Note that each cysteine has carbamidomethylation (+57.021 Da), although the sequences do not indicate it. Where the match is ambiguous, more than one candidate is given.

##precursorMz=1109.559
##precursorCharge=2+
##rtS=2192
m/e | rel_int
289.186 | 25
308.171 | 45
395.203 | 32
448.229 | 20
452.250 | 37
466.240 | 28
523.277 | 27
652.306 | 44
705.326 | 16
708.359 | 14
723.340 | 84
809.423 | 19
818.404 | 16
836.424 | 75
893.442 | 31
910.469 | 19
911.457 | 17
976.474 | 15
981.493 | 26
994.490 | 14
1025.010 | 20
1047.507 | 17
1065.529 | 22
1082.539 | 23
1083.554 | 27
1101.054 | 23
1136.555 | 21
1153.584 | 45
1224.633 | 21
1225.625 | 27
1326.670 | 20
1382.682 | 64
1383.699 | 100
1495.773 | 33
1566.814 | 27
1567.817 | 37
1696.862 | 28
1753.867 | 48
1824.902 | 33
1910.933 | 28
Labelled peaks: 289.186 (y3) | 308.171 (b3) | 395.203 (b4) | 448.229 (b5-H2O) | 452.250 (y4) | 466.240 (b5) | 523.277 (y5) | 652.306 (b7) | 705.326 (b8-H2O) | 708.359 (y7) | 723.340 (b8) | 809.423 (y8) | 818.404 (b9-H2O) | 836.424 (b9) | 893.442 (b10) | 910.469 (y9) | 976.474 (b11-H2O) | 981.493 (y10) | 994.490 (b11) | 1047.507 (b12-H2O) | 1065.529 (b12) | 1082.539 (y11) | 1101.054 (p-NH3^2+) | 1136.555 (b13) | 1153.584 (y12) | 1224.633 (y13) | 1225.625 (y13 13C) | 1382.682 (y15) | 1495.773 (y16) | 1566.814 (y17) | 1567.817 (y17 13C) | 1910.933 (y21)
Best candidate: IGHSAGEALGTAATATTNAAYAAK
Reliability: confident, 99%
Mods: none
Formula: C94H152N28O34
Matched intensity: 77%
Backbone bonds with an ion: 17 of 23
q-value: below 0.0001
Protein match: Uncharacterized protein (SMACR_06292, A0A8S8ZWH9)
Residues: 368-391
Species: Sordaria macrospora

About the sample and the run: The analysed material came from Sordaria macrospora. Recorded for this sample: strain: R19027 (wild type); genotype: wild type; genome: PRJNA391581; material: mycelium; time: 7 days; medium: BMM liquid medium; method: trypsin digestion, pH 8. Digested with trypsin.